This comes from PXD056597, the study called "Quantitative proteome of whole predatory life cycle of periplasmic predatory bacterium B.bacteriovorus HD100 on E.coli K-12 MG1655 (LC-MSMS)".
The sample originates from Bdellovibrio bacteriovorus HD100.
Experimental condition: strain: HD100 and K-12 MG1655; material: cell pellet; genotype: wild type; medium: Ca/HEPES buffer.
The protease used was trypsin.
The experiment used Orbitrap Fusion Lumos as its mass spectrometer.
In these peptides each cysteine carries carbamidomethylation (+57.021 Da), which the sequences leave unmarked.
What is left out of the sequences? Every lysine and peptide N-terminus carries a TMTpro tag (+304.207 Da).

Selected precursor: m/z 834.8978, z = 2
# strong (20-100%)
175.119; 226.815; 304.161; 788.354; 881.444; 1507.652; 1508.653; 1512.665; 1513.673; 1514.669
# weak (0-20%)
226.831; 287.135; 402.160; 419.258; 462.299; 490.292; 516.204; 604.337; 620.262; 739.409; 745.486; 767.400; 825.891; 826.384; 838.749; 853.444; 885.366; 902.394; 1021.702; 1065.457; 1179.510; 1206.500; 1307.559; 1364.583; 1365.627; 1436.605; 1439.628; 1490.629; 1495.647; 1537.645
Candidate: GGANYNPASNDER
Confidence: almost certain
Mods: only the fixed ones
Chemical formula: C62[13C]7H106N20[15N]2O26
Monoisotopic mass: 1667.7824 Da
Protein: Cell wall surface anchor family protein (Bd2740, Q6MJN2)
Protein positions: 109-121
Order not fixed by the main ion series: P7-A8, S9-D11
Fragment assignments: 304.161: y2 | 881.444: b6 | 788.354: y7 | 175.119: y1 | 826.384: parent-NH3²⁺ | 604.337: b4 | 1365.627: b11 | 767.400: b5 | 1065.457: y9 | 825.891: parent-H2O²⁺ | 902.394: y8 | 1307.559: y12 | 490.292: b3 | 462.299: a3 | 1179.510: y10 | 419.258: b2 | 885.366: y8-NH3 | 853.444: a6 | 739.409: a5 | 620.262: y5 | 287.135: y2-NH3 | 516.204: y4-NH3 | 402.160: y3-NH3